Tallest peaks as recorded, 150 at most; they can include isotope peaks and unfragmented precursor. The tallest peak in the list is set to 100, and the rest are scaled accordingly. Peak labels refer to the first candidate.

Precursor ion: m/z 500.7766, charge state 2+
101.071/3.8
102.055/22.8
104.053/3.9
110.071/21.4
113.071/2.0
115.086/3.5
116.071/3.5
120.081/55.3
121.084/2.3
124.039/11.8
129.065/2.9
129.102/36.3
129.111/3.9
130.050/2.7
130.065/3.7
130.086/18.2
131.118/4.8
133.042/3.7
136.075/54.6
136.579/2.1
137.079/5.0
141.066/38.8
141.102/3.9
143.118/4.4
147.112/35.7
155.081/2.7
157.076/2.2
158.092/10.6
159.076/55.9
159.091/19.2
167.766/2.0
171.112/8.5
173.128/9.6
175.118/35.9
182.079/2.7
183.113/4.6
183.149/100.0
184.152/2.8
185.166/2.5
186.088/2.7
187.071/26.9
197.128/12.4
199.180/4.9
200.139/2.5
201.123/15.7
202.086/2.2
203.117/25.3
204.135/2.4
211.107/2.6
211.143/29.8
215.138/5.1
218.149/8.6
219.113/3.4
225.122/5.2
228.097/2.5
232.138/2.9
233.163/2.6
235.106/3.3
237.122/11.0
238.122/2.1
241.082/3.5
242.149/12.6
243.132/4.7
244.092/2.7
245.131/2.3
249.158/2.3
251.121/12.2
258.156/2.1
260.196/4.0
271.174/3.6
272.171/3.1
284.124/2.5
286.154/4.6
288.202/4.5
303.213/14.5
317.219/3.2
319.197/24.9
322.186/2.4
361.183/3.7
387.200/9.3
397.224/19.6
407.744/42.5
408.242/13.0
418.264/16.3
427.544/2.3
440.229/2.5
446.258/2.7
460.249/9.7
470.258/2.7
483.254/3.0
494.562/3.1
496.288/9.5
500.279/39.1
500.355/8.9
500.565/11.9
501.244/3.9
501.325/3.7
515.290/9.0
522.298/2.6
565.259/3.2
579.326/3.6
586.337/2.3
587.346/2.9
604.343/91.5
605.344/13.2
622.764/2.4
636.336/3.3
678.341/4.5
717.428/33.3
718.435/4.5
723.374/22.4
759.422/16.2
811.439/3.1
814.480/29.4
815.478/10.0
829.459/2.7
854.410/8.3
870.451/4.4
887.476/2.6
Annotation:
mz,ion
604.343,y5
159.076,a2
407.744,y7^2+
129.102,y1-H2O
147.112,y1
717.428,y6
814.480,y7
187.071,b2
319.197,y3
102.055,imm(E)
397.224,int(PIW)
159.091,imm(W)
130.086,y1-NH3
418.264,y4
201.123,y2-NH3
605.344,y5 iso1
408.242,y7^2+ iso1
815.478,y7 iso1
496.288,int(PIWV)
387.200,int(WVT)
218.149,y2
718.435,y6 iso1
200.139,y2-H2O
284.124,b3
586.337,y5-H2O
Candidates, best first:
#1 GEPIWVTAK, probability 0.99
Theoretical neutral mass: 999.5389 Da | Precursor mass error: -0.3 ppm | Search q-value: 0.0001 | Protein match: Ectonucleotide pyrophosphatase/phosphodiesterase family member 1 (ENPP1, P22413) | Position in protein: 303-311 | Observed mass: 999.539 Da | Order not fixed by the main ion series: G1-E2

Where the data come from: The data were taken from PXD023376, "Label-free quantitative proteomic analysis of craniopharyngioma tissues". Organism(s): Homo sapiens. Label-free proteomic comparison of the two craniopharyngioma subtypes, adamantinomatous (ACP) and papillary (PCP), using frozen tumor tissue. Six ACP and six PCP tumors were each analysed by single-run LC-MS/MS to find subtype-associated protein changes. Frozen tumor tissue digested with trypsin; label-free nanoLC-MS/MS on Ultimate 3000 RSLC with EASY-Spray C18 50 cm column coupled to Q Exactive Plus, data-dependent top-15 HCD acquisition. enzyme=trypsin. Mass spectrometer Q Exactive Plus, fragmentation HCD.